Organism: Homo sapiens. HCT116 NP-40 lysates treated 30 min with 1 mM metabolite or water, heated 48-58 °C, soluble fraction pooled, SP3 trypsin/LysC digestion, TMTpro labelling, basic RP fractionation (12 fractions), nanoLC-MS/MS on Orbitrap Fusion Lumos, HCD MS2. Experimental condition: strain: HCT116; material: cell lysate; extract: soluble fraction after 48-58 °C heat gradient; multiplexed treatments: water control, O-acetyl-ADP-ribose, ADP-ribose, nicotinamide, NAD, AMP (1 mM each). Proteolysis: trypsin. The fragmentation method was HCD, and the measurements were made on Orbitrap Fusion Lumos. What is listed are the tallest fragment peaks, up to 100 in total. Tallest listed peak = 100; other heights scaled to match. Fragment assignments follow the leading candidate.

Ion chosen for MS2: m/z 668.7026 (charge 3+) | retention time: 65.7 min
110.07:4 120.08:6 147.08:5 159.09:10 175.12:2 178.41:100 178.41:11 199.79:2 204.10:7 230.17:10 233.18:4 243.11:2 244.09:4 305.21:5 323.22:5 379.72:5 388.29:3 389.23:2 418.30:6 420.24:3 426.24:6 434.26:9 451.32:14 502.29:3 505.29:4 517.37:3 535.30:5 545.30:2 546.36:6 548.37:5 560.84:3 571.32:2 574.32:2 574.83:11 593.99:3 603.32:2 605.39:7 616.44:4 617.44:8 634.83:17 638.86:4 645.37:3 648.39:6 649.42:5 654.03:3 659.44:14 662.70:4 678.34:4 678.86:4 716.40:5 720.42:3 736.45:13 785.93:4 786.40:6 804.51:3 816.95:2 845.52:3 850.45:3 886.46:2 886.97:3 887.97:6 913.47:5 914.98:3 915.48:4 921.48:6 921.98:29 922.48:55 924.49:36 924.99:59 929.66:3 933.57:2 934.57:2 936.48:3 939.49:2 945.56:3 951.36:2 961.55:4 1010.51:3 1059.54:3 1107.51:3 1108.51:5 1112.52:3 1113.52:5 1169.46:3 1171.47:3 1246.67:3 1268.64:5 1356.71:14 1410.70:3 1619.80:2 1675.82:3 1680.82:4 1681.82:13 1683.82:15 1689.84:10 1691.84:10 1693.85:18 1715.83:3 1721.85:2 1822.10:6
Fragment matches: 451.32 [y1] | 649.42 [y3] | 736.45 [y4] | 1059.54 [y6] | 1356.71 [y9] | 678.86 [y9++] | 785.93 [y11++] | 434.26 [b1] | 535.30 [b2] | 648.39 [b3] | 945.56 [b6] | 1268.64 [b8] | 662.70 [precursor-H2O+++] | 159.09 [imm W] | 305.21 [intact tag]
Peptide: [+304.2071]-ETLPSIWDSPTK[+304.2071] and a sodium ion in place of a proton (+21.982 Da), position not fixed by the fragments
Assignment confidence: low, 40%
Competing matches: something unlisted (low, 60%)
Precursor neutral mass: 2003.086 Da